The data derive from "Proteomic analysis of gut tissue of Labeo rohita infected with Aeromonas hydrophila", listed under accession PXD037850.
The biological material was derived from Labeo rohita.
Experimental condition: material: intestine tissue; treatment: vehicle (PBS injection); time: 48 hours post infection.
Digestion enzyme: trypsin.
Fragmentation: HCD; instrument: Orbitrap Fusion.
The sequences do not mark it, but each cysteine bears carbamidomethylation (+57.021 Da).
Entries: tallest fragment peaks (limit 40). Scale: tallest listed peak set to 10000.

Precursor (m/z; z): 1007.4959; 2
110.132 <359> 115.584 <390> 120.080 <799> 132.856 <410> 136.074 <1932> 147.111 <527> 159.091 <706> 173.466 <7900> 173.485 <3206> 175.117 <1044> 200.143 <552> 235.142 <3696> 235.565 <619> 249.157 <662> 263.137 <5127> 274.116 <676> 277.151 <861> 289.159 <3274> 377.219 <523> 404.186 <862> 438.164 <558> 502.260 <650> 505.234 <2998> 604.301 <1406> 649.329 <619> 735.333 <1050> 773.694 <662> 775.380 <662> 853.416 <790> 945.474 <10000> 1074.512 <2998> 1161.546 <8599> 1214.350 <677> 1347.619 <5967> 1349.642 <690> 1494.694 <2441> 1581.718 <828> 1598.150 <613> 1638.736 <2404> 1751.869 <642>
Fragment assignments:
y1 +R	175.117
y2 +N	289.159
y3 +D	404.186
y4 +T	505.234
y5 +V	604.301
y6 +M	735.333
y8 +PL	945.474
y9 +E	1074.512
y10 +S	1161.546
y11 +W	1347.619
y12 +F	1494.694
y13 +S	1581.718
y14 +G	1638.736
b2 +VY	263.137
b7	853.416
b5-H2O	502.260
b6-H2O	649.329
a2	235.142
int(YI-CO)	249.157
int(WS)	274.116
int(YI)	277.151
imm. F	120.080
imm. Y	136.074
imm. W	159.091
Hits:
1. VYIGSFWSEPLMVTDNR (confidence 99%)
PTMs: none
Molecular formula: C92H136N22O27S
Calculated mass: 2012.9666 Da
Intensity explained: 76%
Backbone bonds with an ion: 14 of 16
Protein: EH domain-containing protein 2 (H4Q32_014268, A0ABQ8LTC3)
Residues: 292-308
Taxon: Labeo rohita
Observed mass: 2012.977 Da
Residues the ladder does not order: V1-Y2, P10-L11